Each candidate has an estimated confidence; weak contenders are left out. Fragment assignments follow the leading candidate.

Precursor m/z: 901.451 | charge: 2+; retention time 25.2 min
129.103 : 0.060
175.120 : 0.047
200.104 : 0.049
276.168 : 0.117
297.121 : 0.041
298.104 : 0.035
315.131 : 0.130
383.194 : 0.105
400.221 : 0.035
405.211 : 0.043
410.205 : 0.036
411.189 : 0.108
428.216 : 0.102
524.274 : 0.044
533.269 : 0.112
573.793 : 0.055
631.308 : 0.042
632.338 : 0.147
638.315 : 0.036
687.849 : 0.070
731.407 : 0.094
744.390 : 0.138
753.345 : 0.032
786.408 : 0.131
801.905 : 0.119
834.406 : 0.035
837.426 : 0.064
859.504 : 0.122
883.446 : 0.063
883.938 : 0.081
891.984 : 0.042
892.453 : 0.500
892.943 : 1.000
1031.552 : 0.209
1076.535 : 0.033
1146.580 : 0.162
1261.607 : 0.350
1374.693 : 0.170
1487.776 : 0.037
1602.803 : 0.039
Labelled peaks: y1 175.120 | y2 276.168 | y3 405.211 | y4 533.269 | y5 632.338 | y6 731.407 | y7 859.504 | y9 1031.552 | y10 1146.580 | y10^2 573.793 | y11 1261.607 | y11^2 631.308 | y12 1374.693 | y12^2 687.849 | y13 1487.776 | y13^2 744.390 | y14 1602.803 | y14^2 801.905 | y15^2 837.426 | b2 200.104 | b3 315.131 | b4 428.216 | b3-H2O 297.121 | b3-NH3 298.104 | b4-H2O 410.205 | b4-NH3 411.189 | b5-NH3 524.274 | b6-H2O 638.315 | b7-H2O 753.345 | a4 400.221 | precursor-H2O^2 892.453 | precursor-NH3^2 892.943
What it could be: {"QADLLDDGDKVVQETR": "99%"}
Modifications: none
Elemental formula: C74H124N22O30
Backbone bonds with an ion: 14 of 15
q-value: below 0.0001
Neutral mass: 1800.887 Da
Residues whose order the peaks leave open: G8-D9

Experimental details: The study covers Nitratidesulfovibrio vulgaris str. Hildenborough and Methanococcus maripaludis S2. Conditions of this sample: material: whole cells; medium: CCMA medium, anaerobic, 37 °C; time: stationary phase. The protease used was trypsin. MS instrument: Orbitrap Exploris 480 | fragmentation: HCD.